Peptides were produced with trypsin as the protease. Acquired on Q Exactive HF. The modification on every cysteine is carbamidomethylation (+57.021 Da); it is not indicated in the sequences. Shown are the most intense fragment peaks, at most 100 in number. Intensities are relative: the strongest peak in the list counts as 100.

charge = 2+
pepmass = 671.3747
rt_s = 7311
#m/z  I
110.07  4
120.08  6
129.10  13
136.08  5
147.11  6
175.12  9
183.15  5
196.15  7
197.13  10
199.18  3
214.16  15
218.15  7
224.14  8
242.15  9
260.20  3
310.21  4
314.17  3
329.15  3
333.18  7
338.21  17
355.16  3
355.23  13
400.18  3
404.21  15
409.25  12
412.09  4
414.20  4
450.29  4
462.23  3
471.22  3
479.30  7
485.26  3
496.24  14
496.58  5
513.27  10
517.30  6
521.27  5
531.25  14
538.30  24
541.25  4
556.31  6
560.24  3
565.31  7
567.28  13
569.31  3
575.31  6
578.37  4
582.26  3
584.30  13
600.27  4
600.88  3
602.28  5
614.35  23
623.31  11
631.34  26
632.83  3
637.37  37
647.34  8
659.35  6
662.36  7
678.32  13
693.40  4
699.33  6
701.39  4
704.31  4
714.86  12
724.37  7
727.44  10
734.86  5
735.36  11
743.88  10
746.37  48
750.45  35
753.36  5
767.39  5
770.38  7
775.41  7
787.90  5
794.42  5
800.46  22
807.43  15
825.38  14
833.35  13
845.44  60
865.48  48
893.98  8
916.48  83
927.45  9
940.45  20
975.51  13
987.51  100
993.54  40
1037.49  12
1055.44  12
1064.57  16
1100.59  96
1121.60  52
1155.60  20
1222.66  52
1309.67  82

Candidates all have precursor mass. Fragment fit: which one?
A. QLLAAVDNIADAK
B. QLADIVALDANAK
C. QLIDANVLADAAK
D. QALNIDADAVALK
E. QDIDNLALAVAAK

It's A: QLLAAVDNIADAK. Matches among the b and y ions: 13 for A, 5 for B, 7 for C, 2 for D and 4 for E.

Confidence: 99%
Fragment assignments:
- y1, 147.11
- y2, 218.15
- y3, 333.18
- y4, 404.21
- y5, 517.30
- y6, 631.34
- y7, 746.37
- y8, 845.44
- y9, 916.48
- y10, 987.51
- y11, 1100.59
- b2, 242.15
- b3, 355.23
- y1-H2O, 129.10
- y10-H2O^2, 485.26
- b2-H2O, 224.14
- b3-NH3, 338.21
- b4-NH3, 409.25
- b5-H2O, 479.30
- b6-H2O, 578.37
- b7-H2O, 693.40
- b8-H2O, 807.43
- a2, 214.16
- precursor-H2O^2, 662.36
- int. VDN, 329.15
- int. AVDN, 400.18
- int. DNIA, 414.20
Probable co-eluting peptide: KVVLAGHSTGAQDIVSYLR/3 at m/z 672.04, with y1 175.12, y4 538.30, y5 637.37, y6 750.45, y7 865.48, y8 993.54, y9 1064.57, y10 1121.60, y12 1309.67